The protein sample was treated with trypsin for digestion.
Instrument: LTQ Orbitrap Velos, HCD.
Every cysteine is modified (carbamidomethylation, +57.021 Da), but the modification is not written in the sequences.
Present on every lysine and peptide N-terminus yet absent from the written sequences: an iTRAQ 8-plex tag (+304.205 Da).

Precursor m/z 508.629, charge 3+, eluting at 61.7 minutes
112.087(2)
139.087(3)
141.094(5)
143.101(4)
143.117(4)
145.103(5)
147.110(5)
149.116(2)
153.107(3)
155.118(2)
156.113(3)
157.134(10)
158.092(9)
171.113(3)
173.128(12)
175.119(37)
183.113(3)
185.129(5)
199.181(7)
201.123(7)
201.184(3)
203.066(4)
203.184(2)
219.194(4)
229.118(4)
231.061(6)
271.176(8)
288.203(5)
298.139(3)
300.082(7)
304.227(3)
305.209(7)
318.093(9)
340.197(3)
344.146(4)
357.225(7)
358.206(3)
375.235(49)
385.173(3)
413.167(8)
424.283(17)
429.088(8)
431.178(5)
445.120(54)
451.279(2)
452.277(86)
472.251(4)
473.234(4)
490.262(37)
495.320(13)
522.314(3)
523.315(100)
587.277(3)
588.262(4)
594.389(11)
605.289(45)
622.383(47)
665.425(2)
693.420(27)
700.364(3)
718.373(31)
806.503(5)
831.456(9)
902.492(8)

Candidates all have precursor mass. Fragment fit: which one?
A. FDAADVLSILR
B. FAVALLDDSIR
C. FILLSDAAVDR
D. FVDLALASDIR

Option B: FAVALLDDSIR. Totals of matched b and y ions: 3 for A, 13 for B, 2 for C and 4 for D.

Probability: 99%
Peak assignments: 112.087: imm. R-17, 143.117: internal AV-28, 157.134: internal AL-28, 158.092: y1-17, 171.113: internal AV, 173.128: internal SI-28, 175.119: y1, 183.113: internal SI-18, 185.129: internal AL, 201.123: internal SI, 203.066: internal DS, 229.118: internal LD, 231.061: internal DD, 271.176: y2-17, 288.203: y2, 300.082: internal DDS-18, 305.209: cleaved tag, 318.093: internal DDS, 344.146: internal LDD, 357.225: y3-18, 358.206: y3-17, 375.235: y3, 424.283: a1, 431.178: internal LDDS, 452.277: b1, 472.251: y4-18, 473.234: y4-17, 490.262: y4, 495.320: a2, 523.315: b2, 587.277: y5-18, 588.262: y5-17, 594.389: a3, 605.289: y5, 622.383: b3, 665.425: a4, 693.420: b4, 700.364: y6-18, 718.373: y6, 806.503: b5, 831.456: y7, 902.492: y8